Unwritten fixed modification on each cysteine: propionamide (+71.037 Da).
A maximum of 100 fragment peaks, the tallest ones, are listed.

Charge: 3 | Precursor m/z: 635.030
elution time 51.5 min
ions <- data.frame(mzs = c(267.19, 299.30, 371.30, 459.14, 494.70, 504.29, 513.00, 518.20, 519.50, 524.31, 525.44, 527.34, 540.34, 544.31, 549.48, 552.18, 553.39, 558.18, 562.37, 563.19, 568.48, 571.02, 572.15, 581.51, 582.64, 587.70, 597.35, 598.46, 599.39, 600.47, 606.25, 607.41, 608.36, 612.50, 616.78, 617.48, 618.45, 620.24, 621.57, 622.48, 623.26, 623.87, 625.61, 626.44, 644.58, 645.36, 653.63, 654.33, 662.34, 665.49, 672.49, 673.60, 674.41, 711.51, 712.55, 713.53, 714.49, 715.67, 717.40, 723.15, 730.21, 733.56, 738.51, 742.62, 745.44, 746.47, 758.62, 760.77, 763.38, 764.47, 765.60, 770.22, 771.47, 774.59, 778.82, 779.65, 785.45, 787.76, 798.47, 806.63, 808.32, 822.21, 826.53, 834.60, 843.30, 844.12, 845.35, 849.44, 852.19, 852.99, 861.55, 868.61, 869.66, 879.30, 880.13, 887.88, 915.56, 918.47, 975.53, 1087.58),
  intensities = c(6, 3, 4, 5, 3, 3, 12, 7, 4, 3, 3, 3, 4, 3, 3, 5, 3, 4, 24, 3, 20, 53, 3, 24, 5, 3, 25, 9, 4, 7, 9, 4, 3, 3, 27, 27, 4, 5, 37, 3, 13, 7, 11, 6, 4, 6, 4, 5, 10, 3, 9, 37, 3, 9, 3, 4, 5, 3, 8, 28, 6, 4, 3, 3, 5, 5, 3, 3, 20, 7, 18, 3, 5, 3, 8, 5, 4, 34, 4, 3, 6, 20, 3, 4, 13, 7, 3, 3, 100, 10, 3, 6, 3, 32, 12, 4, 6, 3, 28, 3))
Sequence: SIEEVLAHRPNLVAINK [high, 99%]
Intensity explained: 39%
Bonds covered: 13 of 16
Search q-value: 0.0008
Order taken from the database: N11-L12, V13-A14, N16-K17
Interpreted peaks:
b4 459.14
y9++ 513.00
y5 544.31
y15+++ 568.48
y10++ 581.51
y16+++ 606.25
y11++ 616.78
y12++ 673.60
y13++ 723.15
b14++ 765.60
y7 771.47
y14++ 787.76
b15++ 822.21
y15++ 852.19
y8 868.61
y8 isotope 869.66
b16++ or b8 879.30

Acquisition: enzyme=trypsin. MS/MS on LTQ Orbitrap Velos, fragmentation by CID. MS2 resolution: low (0.5 m/z tolerance).